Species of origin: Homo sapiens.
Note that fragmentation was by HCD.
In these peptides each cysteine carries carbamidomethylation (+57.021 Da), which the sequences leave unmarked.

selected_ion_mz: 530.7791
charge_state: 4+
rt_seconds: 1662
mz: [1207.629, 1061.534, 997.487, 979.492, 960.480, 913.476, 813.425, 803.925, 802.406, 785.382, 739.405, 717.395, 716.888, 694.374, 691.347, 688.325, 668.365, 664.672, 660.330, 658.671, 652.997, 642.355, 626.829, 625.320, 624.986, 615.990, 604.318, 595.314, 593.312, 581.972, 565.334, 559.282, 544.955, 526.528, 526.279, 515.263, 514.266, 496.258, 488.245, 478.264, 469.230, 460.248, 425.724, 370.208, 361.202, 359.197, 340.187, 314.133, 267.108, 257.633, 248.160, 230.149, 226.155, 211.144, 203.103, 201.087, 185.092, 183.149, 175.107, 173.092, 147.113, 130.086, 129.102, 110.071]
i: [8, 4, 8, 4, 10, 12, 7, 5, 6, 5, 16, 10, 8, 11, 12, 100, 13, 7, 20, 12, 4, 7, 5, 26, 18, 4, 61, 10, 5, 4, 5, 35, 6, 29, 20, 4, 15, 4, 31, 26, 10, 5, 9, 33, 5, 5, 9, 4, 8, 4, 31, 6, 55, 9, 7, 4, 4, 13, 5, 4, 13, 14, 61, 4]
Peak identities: immonium H (110.071) | y1-H2O (129.102) | y1-NH3 (130.086) | y1 (147.113) | int. EA-CO (173.092) | int. TT-CO (175.107) | int. PL-CO (183.149) | int. TT-H2O (185.092) | int. EA (201.087) | int. TT (203.103) | int. PL (211.144) | int. PK (226.155) | y2-H2O (230.149) | y2 (248.160) | y4^2+ (257.633) | int. HE (267.108) | int. PLE (340.187) | y6-H2O^2+ (361.202) | y6^2+ (370.208) | y7-H2O^2+ (425.724) | a4 (460.248) | int. PLEE (469.230) | y12^3+ (478.264) | b4 (488.245) | y4 (514.266) | precursor-H2O^4+ (526.279) | precursor-NH3^4+ (526.528) | y14^3+ (544.955) | b5 (559.282) | int. PKPLE (565.334) | b15^3+ (581.972) | y10-H2O^2+ (595.314) | y10^2+ (604.318) | b16^3+ (624.986) | b16^3+ M+1 (625.320) | b11^2+ (626.829) | y5 (642.355) | b17^3+ (658.671) | a6 (660.330) | y11^2+ (668.365) | b6 (688.325) | b12^2+ (691.347) | int. PKPLEE (694.374) | y12^2+ (716.888) | y12^2+ M+1 (717.395) | y6 (739.405) | b7 (785.382) | b14^2+ (803.925) | b8 (913.476) | y8 (997.487) | y10 (1207.629)
Best match: RTTEAEPKPLEEPKHETK - very high
PTMs: none
Calculated monoisotopic mass: 2119.0909 Da
Precursor error: -1.7 ppm
Matched intensity: 93%
Observed mass: 2119.087 Da
Stretches of unproven order: R1-E4, P9-L10